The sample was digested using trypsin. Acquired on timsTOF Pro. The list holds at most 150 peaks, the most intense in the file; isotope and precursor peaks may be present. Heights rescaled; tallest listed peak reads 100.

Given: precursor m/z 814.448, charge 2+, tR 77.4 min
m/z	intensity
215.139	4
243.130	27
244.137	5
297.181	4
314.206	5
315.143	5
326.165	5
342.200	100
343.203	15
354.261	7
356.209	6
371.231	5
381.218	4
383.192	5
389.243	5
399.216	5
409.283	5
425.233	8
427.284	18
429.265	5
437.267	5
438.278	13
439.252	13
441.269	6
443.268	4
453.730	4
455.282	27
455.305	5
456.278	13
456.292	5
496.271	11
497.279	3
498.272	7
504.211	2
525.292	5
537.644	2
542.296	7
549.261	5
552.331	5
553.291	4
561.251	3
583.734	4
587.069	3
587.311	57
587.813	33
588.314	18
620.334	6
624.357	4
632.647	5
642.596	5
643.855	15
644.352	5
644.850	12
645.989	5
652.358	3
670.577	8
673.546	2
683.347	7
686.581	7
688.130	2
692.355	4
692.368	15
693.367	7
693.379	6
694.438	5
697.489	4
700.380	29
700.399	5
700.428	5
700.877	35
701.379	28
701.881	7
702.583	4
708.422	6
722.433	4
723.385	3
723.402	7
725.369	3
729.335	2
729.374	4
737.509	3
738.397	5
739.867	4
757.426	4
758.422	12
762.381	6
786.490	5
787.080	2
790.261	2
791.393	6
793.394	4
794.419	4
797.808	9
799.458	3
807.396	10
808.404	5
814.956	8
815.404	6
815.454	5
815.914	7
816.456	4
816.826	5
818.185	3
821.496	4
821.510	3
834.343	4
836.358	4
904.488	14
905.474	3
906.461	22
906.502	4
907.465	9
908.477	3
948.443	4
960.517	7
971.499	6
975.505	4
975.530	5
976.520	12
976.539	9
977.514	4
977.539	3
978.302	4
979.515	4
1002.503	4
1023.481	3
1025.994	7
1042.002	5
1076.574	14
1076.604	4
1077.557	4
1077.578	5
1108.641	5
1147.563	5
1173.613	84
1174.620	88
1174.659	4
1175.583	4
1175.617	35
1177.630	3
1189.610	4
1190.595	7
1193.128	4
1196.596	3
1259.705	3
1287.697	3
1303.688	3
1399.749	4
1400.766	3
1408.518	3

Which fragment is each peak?
y5 (692.368); y6 +D (807.396); y7 +V (906.461); y7²⁺ (453.730); y9 +GI (1076.574); y10 +P (1173.613); y10²⁺ (587.311); y11²⁺ +I (643.855); b2 +EL (243.130); b3 +V (342.200); b4 +I (455.282); b5 +P (552.331); b7 +GI (722.433); b8 +V (821.510); y8-NH3 (1002.503); b4-H2O (437.267); a2 (215.139); a3 (314.206); b2 iso1 (244.137); b3 iso1 (343.203); y10²⁺ iso1 (587.813); y10²⁺ iso2 (588.314); y11²⁺ iso1 (644.352); y5 iso1 (693.367); y6 iso1 (808.404); y7 iso1 (907.465); y7 iso2 (908.477); y9 iso1 (1077.578); y10 iso1 (1174.620); y10 iso2 (1175.617)

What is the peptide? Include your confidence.
#1 ELVIPGIVDFEQIR 99%
Looks chimeric with: NLPLDVAIEC[Carbamidomethyl]LTLR/2 at m/z 813.94, with b5 (553.291); b6 (652.358); b7 (723.402); y7 (904.488); y10 (1189.610); y12 (1399.749)